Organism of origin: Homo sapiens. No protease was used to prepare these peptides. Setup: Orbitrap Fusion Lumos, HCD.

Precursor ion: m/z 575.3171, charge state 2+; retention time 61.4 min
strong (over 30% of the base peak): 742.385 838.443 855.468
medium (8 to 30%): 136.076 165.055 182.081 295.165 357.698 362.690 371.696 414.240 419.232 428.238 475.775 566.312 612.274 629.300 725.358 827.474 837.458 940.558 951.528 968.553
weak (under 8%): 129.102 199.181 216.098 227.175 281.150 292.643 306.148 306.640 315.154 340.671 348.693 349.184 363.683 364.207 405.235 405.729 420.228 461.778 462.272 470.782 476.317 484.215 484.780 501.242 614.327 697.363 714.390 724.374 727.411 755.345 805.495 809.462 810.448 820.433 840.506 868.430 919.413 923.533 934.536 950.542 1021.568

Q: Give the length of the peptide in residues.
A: Residues: 9.

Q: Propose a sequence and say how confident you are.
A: QSERQLLLY [firm, 99%]

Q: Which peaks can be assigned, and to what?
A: 136.076 is immonium Y | 182.081 is y1 | 199.181 is LL-CO internal | 216.098 is b2 | 227.175 is LL internal | 295.165 is y2 | 306.148 is b5-H2O++ | 306.640 is b5-NH3++ | 315.154 is b5++ | 362.690 is b6-H2O++ | 371.696 is b6++ | 419.232 is b7-H2O++ | 428.238 is b7++ | 475.775 is b8-H2O++ | 484.215 is b4-NH3 | 484.780 is b8++ | 501.242 is b4 | 566.312 is prec-H2O++ | 612.274 is b5-NH3 | 629.300 is b5 | 714.390 is a6 | 724.374 is b6-H2O | 725.358 is b6-NH3 | 742.385 is b6 | 805.495 is y6 | 827.474 is a7 | 837.458 is b7-H2O | 838.443 is b7-NH3 | 855.468 is b7 | 934.536 is y7 | 940.558 is a8 | 950.542 is b8-H2O | 951.528 is b8-NH3 | 968.553 is b8 | 1021.568 is y8

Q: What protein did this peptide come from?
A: Coronin-7 (CORO7, P57737), residues 704 to 712.

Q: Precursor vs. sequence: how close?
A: Calculation gives m/z 575.3168, hence an error of +0.6 ppm.

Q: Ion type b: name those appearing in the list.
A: b2, b4, b5, b6, b7 and b8.